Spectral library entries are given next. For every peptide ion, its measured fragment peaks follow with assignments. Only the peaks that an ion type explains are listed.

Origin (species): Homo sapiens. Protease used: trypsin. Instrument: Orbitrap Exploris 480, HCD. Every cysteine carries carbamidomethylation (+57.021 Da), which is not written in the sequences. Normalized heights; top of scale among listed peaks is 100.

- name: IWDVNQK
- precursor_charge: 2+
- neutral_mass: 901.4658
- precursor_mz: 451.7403
|mz|I(rel)|ion|
|---|---|---|
|129.102|35|y1-H2O|
|130.086|7|y1-NH3|
|147.113|17|y1|
|159.092|14|imm W|
|258.145|8|y2-NH3|
|272.176|29|a2|
|275.171|6|y2|
|300.171|13|b2|
|386.685|17|y6-NH3²⁺|
|389.214|15|y3|
|488.283|17|y4|
|586.280|5|y5-NH3|
|603.310|100|y5|
|772.364|5|y6-NH3|
|789.387|86|y6|
Assignment confidence: confident, 99%

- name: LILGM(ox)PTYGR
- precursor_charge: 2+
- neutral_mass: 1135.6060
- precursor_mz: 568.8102
|mz|I(rel)|ion|
|---|---|---|
|136.076|8|imm Y|
|171.113|5|int(LG)|
|175.119|12|y1|
|193.097|6|int(YG-CO)|
|199.180|100|a2|
|205.064|2|int(GM(ox))|
|221.092|4|int(YG)|
|227.175|57|b2|
|232.140|3|y2|
|284.197|3|int(ILG)|
|297.156|4|y5²⁺|
|318.148|15|int(LGM(ox))|
|338.674|2|y6-CH4SO²⁺|
|340.260|4|b3|
|370.673|10|y6²⁺|
|395.204|3|y3|
|397.281|3|b4|
|399.184|2|y7²⁺|
|423.727|6|y8-CH4SO²⁺|
|431.232|7|int(ILGM(ox))|
|455.726|13|y8²⁺|
|480.317|2|b5-CH4SO|
|496.251|2|y4|
|512.269|4|y9²⁺|
|516.319|3|a5|
|536.811|12|p-CH4SO²⁺|
|544.316|2|b5|
|559.807|3|p-H2O²⁺|
|575.291|2|y5-H2O|
|593.304|85|y5|
|676.341|4|y6-CH4SO|
|733.363|25|y7-CH4SO|
|740.339|9|y6|
|797.360|60|y7|
|846.446|44|y8-CH4SO|
|910.444|82|y8|
|1023.529|3|y9|
Assignment confidence: confident, 99%

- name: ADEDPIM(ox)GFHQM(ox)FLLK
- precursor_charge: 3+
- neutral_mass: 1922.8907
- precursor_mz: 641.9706
|mz|I(rel)|ion|
|---|---|---|
|110.071|5|imm H|
|120.081|32|imm F|
|129.102|13|y1-H2O|
|130.086|7|y1-NH3|
|147.113|24|y1|
|159.076|42|a2|
|187.071|88|b2|
|260.197|17|y2|
|288.119|4|a3|
|298.103|5|b3-H2O|
|316.114|12|b3|
|326.171|4|int(DPI)|
|358.180|8|int(PIM(ox))|
|360.104|15|int(DED)|
|373.281|6|y3|
|413.131|4|b4-H2O|
|431.141|12|b4|
|568.800|9|y9²⁺|
|618.292|5|y15³⁺|
|666.860|7|y11-CH4SO²⁺|
|698.859|14|y11²⁺|
|715.387|50|y12-CH4SO²⁺|
|715.888|52|y12-CH4SO²⁺ iso1|
|747.386|100|y12²⁺|
|747.887|100|y12²⁺ iso1|
|772.899|16|y13-CH4SO²⁺|
|795.445|5|y6|
|804.899|28|y13²⁺|
|837.422|8|y14-CH4SO²⁺|
|837.924|11|y14-CH4SO²⁺ iso1|
|860.415|9|y14-H2O²⁺|
|869.418|14|y14²⁺|
|894.936|6|y15-CH4SO²⁺|
|926.933|8|y15²⁺|
|932.501|7|y7|
|1136.593|10|y9|
|1219.629|5|y10-CH4SO|
|1220.634|6|y10-CH4SO iso1|
|1283.632|6|y10|
Assignment confidence: confident, 99%

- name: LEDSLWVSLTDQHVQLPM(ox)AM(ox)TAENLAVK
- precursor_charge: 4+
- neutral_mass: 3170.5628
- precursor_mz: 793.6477
|mz|I(rel)|ion|
|---|---|---|
|129.102|7|y1-H2O|
|130.086|7|y1-NH3|
|147.113|20|y1|
|159.092|28|imm W|
|173.128|11|int(SL-CO)|
|201.123|12|int(SL)|
|215.139|68|a2|
|243.134|61|b2|
|245.095|30|int(PM(ox))|
|246.181|10|y2|
|258.160|31|int(WV-CO)|
|286.155|15|int(WV)|
|298.140|15|int(DSL-H2O)|
|300.171|11|int(LW)|
|316.133|11|int(PM(ox)A)|
|316.150|16|int(DSL)|
|317.218|9|y3|
|358.161|26|b3|
|387.203|7|int(SLW)|
|417.199|7|a4|
|427.182|26|b4-H2O|
|445.193|28|b4|
|463.168|6|int(PM(ox)AM(ox))|
|496.757|6|y9²⁺|
|502.230|15|int(DSLW)|
|530.282|15|a5|
|540.266|12|b5-H2O|
|544.345|7|y5|
|558.277|27|b5|
|622.320|20|y12-CH4SO²⁺|
|645.315|20|y12-H2O²⁺|
|654.320|100|y12²⁺|
|673.388|26|y6|
|710.862|10|y13²⁺|
|716.362|9|a6|
|726.346|8|b6-H2O|
|744.356|21|b6|
|744.424|38|y7|
|843.426|10|b7|
|845.473|56|y8|
|876.433|12|b15²⁺|
|923.970|11|b16-H2O²⁺|
|932.977|15|b16²⁺|
|992.507|19|y9|
|999.549|6|y10-CH4SO|
|1033.022|7|y19-CH4SO²⁺|
|1056.017|9|y19-H2O²⁺|
|1063.545|29|y10|
|1065.020|11|y19²⁺|
|1133.079|17|y21-CH4SO²⁺|
|1156.072|8|y21-H2O²⁺|
|1165.079|47|y21²⁺|
|1182.613|8|y22-CH4SO²⁺|
|1206.107|6|y22-NH3²⁺|
|1210.579|7|y11|
|1214.613|19|y22²⁺|
|1243.636|9|y12-CH4SO|
|1307.637|28|y12|
Assignment confidence: confident, 99%

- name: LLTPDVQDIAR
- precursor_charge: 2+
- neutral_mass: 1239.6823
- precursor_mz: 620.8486
|mz|I(rel)|ion|
|---|---|---|
|175.119|14|y1|
|199.181|33|a2|
|227.176|52|b2|
|314.134|5|int(TPD)|
|328.223|21|b3|
|359.240|7|y3|
|457.241|54|y8²⁺|
|474.266|6|y4|
|498.760|12|y9-H2O²⁺|
|507.765|31|y9²⁺|
|602.326|13|y5|
|611.844|9|p-H2O²⁺|
|701.395|13|y6|
|816.423|16|y7|
|913.474|100|y8|
|1014.523|25|y9|
Assignment confidence: confident, 99%